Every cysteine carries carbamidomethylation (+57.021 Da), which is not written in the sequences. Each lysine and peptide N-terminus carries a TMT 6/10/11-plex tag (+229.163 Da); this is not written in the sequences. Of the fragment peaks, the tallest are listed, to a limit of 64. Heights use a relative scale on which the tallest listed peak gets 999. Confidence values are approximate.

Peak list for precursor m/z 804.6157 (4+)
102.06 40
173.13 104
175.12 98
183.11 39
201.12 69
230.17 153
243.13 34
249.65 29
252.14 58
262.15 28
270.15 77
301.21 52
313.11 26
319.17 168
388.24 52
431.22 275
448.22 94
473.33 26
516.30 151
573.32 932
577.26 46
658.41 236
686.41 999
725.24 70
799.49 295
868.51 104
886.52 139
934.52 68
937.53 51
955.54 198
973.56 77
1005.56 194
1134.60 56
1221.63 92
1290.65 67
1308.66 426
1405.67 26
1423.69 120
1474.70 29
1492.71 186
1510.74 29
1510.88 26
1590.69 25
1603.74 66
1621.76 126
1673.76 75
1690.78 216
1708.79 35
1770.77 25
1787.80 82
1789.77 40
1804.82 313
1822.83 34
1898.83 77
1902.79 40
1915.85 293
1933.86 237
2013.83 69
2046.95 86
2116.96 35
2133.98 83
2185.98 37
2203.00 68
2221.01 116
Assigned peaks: 175.12 -> y1 +R, 262.15 -> y2 +S, 319.17 -> y3 +G, 448.22 -> y4 +E, 577.26 -> y5 +E, 934.52 -> y6 +K, 1005.56 -> y7 +A, 1134.60 -> y8 +E, 1221.63 -> y9 +S, 1308.66 -> y10 +S, 1423.69 -> y11 +D, 1590.69 -> y12 +S[Phospho], 301.21 -> b1 +A, 388.24 -> b2 +S, 516.30 -> b3 +Q, 573.32 -> b4 +G, 686.41 -> b5 +L, 799.49 -> b6 +L, 886.52 -> b7 +S, 973.56 -> b8 +S, 1290.65 -> y10-H2O, 1405.67 -> y11-H2O, 1492.71 -> y12-H3PO4, 1621.76 -> y13-H3PO4, 1902.79 -> y15-H3PO4, 868.51 -> b7-H2O, 955.54 -> b8-H2O, 658.41 -> a5, 173.13 -> int(LS-CO), 183.11 -> int(LS-H2O), 201.12 -> int(LS), 243.13 -> int(IE), 102.06 -> immonium E, 230.17 -> intact tag
Peptide: ASQGLLSSIENS[Phospho]ES[Phospho]DSSEAKEEGSR
ID confidence: 80%
Lower-ranked matches: ASQGLLSS[Phospho]IENSES[Phospho]DSSEAKEEGSR (confidence 10%)
These differ only in where the modification sits.

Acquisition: Sampled organism(s): Homo sapiens. Recorded for this sample: strain: iPSC line with NKX2-1 GFP and SFTPC tdTomato reporters; material: iPSC-derived alveolar epithelial type 2 cells; genotype: doxycycline-inducible KRAS G12D in AAVS1; extract: phosphopeptide enrichment; tmt mix: doxycycline vs vehicle. enzyme=trypsin. Mass spectrometer: Q Exactive HF-X. Fragment peaks have been charge-reduced to 1+ wherever their charge could be determined.